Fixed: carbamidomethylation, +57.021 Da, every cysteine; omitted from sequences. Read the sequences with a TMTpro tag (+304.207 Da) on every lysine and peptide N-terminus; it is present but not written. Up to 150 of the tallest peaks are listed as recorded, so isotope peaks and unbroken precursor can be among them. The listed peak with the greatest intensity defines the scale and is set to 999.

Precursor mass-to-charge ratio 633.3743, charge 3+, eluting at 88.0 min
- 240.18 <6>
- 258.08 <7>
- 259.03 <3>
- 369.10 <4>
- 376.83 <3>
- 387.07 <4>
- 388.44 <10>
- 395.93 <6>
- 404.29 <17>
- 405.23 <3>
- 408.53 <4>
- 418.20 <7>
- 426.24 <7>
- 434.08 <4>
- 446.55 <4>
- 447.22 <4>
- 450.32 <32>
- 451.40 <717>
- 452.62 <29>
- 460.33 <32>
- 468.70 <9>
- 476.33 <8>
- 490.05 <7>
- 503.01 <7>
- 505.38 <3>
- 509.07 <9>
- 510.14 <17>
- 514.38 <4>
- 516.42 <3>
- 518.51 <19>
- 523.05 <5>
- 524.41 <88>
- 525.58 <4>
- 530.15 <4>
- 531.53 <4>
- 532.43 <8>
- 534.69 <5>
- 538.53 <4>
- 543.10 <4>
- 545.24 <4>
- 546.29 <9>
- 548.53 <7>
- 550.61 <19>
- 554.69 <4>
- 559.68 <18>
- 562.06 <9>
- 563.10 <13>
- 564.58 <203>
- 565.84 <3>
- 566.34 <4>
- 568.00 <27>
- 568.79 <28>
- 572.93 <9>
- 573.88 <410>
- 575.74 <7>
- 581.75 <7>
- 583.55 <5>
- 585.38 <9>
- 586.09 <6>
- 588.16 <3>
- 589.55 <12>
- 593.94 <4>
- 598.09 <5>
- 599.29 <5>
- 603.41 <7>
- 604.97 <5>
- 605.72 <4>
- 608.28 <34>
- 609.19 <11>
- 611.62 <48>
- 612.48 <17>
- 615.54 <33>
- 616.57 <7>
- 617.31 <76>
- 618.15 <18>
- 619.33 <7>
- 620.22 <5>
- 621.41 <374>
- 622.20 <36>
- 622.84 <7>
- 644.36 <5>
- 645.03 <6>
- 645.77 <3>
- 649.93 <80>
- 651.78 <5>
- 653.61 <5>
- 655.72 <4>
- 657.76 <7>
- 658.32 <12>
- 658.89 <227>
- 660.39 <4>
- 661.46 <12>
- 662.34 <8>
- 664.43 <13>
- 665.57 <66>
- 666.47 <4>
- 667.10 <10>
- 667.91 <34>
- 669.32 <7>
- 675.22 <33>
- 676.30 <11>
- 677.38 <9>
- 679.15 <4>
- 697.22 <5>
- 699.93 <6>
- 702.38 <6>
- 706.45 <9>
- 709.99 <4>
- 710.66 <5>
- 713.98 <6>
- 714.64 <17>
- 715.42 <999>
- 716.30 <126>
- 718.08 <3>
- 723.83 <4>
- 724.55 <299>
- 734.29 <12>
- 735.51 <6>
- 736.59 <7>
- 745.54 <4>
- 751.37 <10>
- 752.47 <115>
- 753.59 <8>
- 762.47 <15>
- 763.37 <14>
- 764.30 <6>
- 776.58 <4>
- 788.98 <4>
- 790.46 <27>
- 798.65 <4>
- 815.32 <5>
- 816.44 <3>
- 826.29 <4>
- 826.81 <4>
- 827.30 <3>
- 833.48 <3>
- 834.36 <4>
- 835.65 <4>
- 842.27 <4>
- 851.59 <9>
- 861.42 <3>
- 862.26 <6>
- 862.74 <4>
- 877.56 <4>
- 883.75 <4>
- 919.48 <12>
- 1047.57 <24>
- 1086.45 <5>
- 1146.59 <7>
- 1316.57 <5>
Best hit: VSGLEEQVSTLK, probability 99%
Mods: only the fixed ones
Error: -0.4 ppm
Matched intensity: 67%
Bonds covered: 7 of 11
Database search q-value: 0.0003
Organism: Mus musculus
Precursor neutral mass: 1897.101 Da
Peak identities: 451.40: y1, 460.33: b6^2, 524.41: b7^2, 564.58: y2, 573.88: b8^2, 608.28: b9-H2O^2, 617.31: b9^2, 658.89: b10-H2O^2, 665.57: y3, 666.47: y3+i, 667.91: b10^2, 715.42: b11-H2O^2, 724.55: b11^2, 752.47: y4, 753.59: y4+i, 790.46: b5, 1047.57: b7

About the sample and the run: The sample was sourced from Mus musculus. Proteins were subjected to digestion with trypsin. The spectra come from Orbitrap Eclipse, and fragmentation was by CID. Expect fragment mass errors of up to 0.5 m/z.